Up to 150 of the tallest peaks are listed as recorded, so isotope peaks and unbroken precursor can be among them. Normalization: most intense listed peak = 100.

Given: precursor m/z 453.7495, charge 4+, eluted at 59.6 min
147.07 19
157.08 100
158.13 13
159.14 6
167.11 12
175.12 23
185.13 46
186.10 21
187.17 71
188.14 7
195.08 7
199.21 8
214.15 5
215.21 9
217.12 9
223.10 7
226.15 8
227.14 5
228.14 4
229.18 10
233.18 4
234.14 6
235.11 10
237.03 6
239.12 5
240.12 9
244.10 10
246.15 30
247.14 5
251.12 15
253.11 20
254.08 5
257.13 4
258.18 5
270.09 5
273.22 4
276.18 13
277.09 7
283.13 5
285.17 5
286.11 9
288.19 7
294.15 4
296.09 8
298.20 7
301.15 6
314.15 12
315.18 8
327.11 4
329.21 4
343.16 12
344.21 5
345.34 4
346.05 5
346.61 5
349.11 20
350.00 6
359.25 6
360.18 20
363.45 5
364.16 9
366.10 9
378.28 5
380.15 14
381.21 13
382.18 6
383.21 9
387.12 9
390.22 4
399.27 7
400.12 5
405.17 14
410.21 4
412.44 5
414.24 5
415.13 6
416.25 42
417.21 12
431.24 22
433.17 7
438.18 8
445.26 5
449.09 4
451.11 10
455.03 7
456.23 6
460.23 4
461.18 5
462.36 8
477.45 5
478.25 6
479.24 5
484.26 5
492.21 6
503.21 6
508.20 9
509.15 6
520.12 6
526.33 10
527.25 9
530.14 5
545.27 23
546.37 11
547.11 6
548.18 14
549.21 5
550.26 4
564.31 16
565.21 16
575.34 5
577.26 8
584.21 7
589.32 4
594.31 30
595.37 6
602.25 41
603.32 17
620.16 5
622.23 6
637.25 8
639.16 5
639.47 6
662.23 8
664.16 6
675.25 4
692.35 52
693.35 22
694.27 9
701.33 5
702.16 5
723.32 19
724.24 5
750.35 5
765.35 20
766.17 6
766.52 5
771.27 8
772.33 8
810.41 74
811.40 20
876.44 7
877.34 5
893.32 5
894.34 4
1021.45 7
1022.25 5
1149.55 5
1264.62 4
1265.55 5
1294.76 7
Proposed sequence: IAIIHDKQQYGEGLAR 0.99
Mods: none; Calculated mass: 1810.9690 Da; Mass error: -0.0 ppm; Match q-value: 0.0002; Protein match: Leucine-specific-binding protein (livK, P04816); Residues: 164-179; Protein's organism: Escherichia coli; Precursor neutral mass: 1810.969 Da; Order not shown by the fragments: I1-A2
Fragment annotation: 175.12 [y1+], 246.15 [y2+], 359.25 [y3+], 416.25 [y4+], 545.27 [y5+], 602.25 [y6+], 765.35 [y7+], 1021.45 [y9+], 1149.55 [y10+], 575.34 [y10++], 1264.62 [y11+], 701.33 [y12++], 185.13 [b2+], 298.20 [b3+], 399.27 [y4-NH3+], 692.35 [y12-H2O++], 167.11 [b2-H2O+], 810.41 [b15-H2O++], 157.08 [a2+ or y1-H2O+], 383.21 [y7++ or a4+], 417.21 [y4+ isotope], 546.37 [y5+ isotope], 603.32 [y6+ isotope], 766.17 [y7+ isotope], 1022.25 [y9+ isotope]

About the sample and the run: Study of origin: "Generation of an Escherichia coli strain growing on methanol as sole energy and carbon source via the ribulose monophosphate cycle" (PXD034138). The sample is from Escherichia coli. Cell pellets were lysed in 8 M urea by sonication, then reduced (TCEP), alkylated (iodoacetamide) and digested with trypsin. Peptides were desalted on C18 and analysed by nanoLC (M-Class, C18) on an Orbitrap Fusion Lumos. Sample conditions: material: cells. Protease used: trypsin. Source instrument: Orbitrap Fusion Lumos. Fragment tolerance: 0.5 m/z.